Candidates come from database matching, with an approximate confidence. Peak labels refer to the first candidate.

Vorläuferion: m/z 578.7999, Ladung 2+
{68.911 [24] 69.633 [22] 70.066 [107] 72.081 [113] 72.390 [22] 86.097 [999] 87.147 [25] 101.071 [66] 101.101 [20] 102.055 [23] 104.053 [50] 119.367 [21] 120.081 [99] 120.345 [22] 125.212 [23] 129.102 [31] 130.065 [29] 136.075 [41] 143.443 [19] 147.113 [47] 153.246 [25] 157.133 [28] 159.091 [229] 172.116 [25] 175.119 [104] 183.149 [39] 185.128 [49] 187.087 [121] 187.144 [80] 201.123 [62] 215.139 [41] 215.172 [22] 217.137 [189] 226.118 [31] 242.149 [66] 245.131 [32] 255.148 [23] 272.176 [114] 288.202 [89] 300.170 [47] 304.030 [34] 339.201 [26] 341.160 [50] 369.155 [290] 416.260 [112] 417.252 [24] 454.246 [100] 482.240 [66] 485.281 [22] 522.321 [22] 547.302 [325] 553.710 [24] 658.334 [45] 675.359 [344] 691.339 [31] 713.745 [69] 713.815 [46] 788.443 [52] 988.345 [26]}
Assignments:
y1 175.119
y2 288.202
y3 416.260
y4 547.302
y5 675.359
y6 788.443
b3 369.155
b4 482.240
y5-NH3 658.334
a3 341.160
a4 454.246
IQ internal 242.149
WI-CO internal 272.176
WI internal 300.170
L/I immonium 86.097
Q immonium 101.071
M immonium 104.053
W immonium 159.091
Suggested sequence: [Gln->pyro-Glu]-QAWIQMQLR
Probability: 99%
Other contenders: none
Calculated monoisotopic mass: 1155.5859 Da
Precursor mass error: -0.6 ppm
Backbone bonds with an ion: 6 of 8
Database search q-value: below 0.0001
Precursor neutral mass: 1155.585 Da
Residues the ladder does not order: Q1-W3

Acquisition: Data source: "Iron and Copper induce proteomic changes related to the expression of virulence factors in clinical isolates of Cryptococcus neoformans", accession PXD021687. The sample under study is from Cryptococcus neoformans VNI. Conditions of this sample: strain: clinical isolate 2807 (VNI); material: cytoplasmic protein extract of yeast cells; medium: minimal medium. The proteins underwent trypsin digestion. The mass spectrometer used for acquisition was Q Exactive HF.